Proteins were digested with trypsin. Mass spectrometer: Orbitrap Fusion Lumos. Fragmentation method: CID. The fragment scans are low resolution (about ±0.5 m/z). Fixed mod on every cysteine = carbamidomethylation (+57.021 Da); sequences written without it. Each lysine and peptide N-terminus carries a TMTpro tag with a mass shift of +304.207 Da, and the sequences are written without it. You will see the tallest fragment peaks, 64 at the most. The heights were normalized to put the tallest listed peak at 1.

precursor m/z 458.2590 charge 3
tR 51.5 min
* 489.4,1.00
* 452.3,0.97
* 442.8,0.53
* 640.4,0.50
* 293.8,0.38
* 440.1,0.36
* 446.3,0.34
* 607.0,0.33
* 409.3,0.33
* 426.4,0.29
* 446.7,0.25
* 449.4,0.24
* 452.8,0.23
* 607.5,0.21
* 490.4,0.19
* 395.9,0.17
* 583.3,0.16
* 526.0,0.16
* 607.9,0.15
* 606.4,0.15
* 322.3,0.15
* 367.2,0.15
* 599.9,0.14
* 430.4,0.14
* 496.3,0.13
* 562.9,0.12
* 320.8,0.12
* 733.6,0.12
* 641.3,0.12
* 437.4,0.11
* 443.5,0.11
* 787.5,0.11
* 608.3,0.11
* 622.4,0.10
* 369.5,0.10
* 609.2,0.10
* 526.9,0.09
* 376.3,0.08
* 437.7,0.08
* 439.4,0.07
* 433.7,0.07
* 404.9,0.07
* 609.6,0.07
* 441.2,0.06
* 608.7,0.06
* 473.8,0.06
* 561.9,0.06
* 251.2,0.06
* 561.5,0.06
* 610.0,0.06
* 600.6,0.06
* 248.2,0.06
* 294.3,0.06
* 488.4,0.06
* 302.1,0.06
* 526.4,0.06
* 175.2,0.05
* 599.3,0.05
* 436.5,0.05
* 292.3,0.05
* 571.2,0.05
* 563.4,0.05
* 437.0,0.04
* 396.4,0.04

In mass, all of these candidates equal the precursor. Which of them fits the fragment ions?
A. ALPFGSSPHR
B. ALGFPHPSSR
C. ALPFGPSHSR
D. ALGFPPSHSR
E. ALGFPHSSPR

A; ALPFGSSPHR.

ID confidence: 99%
Matched peaks: 175.2 is y1, 292.3 is y5++, 293.8 is b3++, 320.8 is y6++, 376.3 is b1, 395.9 is b5++, 409.3 is y3, 430.4 is b6-H2O++, 439.4 is b6++, 442.8 is y8++, 452.3 is precursor-H2O+++, 473.8 is b7-H2O++, 489.4 is b2, 490.4 is b2 isotope, 496.3 is y4, 583.3 is y5, 599.9 is b9++, 622.4 is y6-H2O, 640.4 is y6, 641.3 is y6 isotope, 733.6 is b4, 787.5 is y7